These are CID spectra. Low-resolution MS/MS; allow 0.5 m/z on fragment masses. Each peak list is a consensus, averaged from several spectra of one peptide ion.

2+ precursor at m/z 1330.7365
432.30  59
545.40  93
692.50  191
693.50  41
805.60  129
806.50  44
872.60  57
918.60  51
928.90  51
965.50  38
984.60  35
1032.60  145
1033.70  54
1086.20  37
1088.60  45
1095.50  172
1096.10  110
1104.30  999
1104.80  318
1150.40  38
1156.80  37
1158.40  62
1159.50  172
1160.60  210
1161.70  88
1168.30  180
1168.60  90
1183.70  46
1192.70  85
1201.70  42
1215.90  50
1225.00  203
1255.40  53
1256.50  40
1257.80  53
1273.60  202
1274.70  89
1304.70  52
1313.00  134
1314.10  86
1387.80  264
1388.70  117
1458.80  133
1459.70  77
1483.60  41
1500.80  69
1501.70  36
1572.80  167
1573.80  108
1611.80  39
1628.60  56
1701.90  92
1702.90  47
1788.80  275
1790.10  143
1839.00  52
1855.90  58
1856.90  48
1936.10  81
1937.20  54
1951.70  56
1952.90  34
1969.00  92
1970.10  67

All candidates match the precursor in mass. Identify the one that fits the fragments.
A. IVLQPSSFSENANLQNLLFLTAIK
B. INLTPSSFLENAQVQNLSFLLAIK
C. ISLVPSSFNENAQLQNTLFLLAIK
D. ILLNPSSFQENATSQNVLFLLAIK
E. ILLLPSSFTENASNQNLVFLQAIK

A = IVLQPSSFSENANLQNLLFLTAIK. b and y ions that find a matching peak: 23 for A, 1 for B, 7 for C, 5 for D and 4 for E.

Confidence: very high, 99%
Matched peaks:
mz,ion
432.30,y(4)
545.40,y(5)
692.50,y(6)
693.50,y(6) M+1
805.60,y(7)
806.50,y(7) M+1
872.60,b(8)
918.60,y(8)
1032.60,y(9)
1033.70,y(9) M+1
1088.60,b(10)
1104.30,y(20)++
1160.60,y(10)
1161.70,y(10) M+1
1168.30,y(21)++
1225.00,y(22)++
1273.60,b(12) or y(11)
1387.80,y(12)
1388.70,y(12) M+1
1458.80,y(13)
1459.70,y(13) M+1
1483.60,b(14)-NH3
1500.80,b(14)
1501.70,b(14) M+1
1572.80,y(14)
1573.80,y(14) M+1
1611.80,b(15)-NH3
1628.60,b(15)
1701.90,y(15)
1702.90,y(15) M+1
1788.80,y(16)
1839.00,b(17)-NH3
1855.90,b(17)
1856.90,b(17) M+1
1936.10,y(17)
1937.20,y(17) M+1
1969.00,b(18)
1970.10,b(18) M+1